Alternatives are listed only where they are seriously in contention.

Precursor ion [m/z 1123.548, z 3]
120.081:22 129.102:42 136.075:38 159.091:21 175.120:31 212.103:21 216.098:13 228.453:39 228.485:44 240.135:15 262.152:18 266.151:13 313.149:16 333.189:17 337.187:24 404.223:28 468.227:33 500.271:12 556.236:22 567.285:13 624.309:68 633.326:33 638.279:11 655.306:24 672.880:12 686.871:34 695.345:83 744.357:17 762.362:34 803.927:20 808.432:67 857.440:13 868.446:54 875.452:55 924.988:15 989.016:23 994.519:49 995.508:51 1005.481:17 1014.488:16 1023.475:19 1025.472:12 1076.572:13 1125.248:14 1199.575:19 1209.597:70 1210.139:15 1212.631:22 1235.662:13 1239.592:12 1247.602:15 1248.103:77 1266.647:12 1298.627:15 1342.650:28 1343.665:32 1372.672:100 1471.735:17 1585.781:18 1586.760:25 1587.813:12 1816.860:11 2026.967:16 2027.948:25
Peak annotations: 175.12 y1+; 262.15 y2+; 333.19 y3+; 404.22 y4+; 567.29 y5+; 624.31 y6+; 695.35 y7+; 808.43 y8+; 994.52 y9+; 1209.60 y11+; 1372.67 y12+; 1471.74 y13+; 1585.78 y14+; 2026.97 y18+; 1247.60 y23++; 500.27 b4+; 762.36 b6+; 875.45 b7+; 1342.65 b12+; 1005.48 y18-NH3++; 744.36 b6-H2O+; 857.44 b7-H2O+; 212.10 internal PN; 216.10 internal NT; 240.14 internal PAA; 266.15 internal PPA; 313.15 internal PNT; 337.19 internal PPAA; 468.23 internal PPAAM; 556.24 internal PNTEN; 655.31 internal PNTENV; 120.08 immonium F; 136.08 immonium Y; 159.09 immonium W
Interpretation: LEKEFDLPPAAMPNTENVYSQWLAGYAASR
Confidence in the match: 99%
Next best: none found
Formula: C152H226N38O47S; Matched intensity: 59%; Cleavages seen: 17 of 29; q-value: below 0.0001; Species: Homo sapiens; Observed mass: 3367.622 Da; Order not shown by the fragments: L1-E4, F5-D6, P8-M12, P13-E16, S20-Q21

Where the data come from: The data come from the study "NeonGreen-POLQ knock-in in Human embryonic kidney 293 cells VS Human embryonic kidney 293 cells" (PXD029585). Source organism: Homo sapiens. Recorded for this sample: strain: HEK-293T; material: nuclear extract; extract: mNeonGreen-Trap immunoprecipitation. Protein digestion was performed with trypsin. Data were collected with HCD fragmentation on Orbitrap Exploris 480.